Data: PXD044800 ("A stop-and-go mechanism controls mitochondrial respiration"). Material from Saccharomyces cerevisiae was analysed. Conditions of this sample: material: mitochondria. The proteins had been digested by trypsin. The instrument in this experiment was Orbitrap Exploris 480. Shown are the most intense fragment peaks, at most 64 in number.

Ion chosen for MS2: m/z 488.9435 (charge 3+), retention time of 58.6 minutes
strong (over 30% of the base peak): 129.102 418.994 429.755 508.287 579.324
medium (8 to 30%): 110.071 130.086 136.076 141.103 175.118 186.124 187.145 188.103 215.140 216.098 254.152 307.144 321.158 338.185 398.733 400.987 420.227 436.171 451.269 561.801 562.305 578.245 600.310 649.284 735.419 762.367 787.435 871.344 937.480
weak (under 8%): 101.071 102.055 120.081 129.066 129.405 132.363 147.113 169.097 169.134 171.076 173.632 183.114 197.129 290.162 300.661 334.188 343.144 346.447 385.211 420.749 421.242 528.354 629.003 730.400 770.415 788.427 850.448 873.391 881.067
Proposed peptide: KTLK[Carbamidomethyl]SDGVAGLYR (confidence 80%); else K[Carbamidomethyl]TLKSDGVAGLYR (confidence 5%); else anything else (confidence 15%)
Localization is not certain.
From protein: ADP,ATP carrier protein 2 (PET9, P18239)
Ion assignments (top candidate):
* 101.071 = int(AG-CO)
* 129.066 = int(AG)
* 136.076 = imm. Y
* 175.118 = y1
* 187.145 = int(TL-CO)
* 197.129 = int(TL-H2O)
* 215.140 = int(TL)
* 290.162 = y5++
* 321.158 = y2-NH3
* 338.185 = y2
* 385.211 = b7-H2O++
* 451.269 = y3
* 508.287 = y4
* 528.354 = b4
* 561.801 = y10++
* 562.305 = y5-NH3
* 579.324 = y5
* 730.400 = b6
* 735.419 = y7
* 770.415 = b7-NH3
* 787.435 = b7
* 850.448 = y8
* 937.480 = y9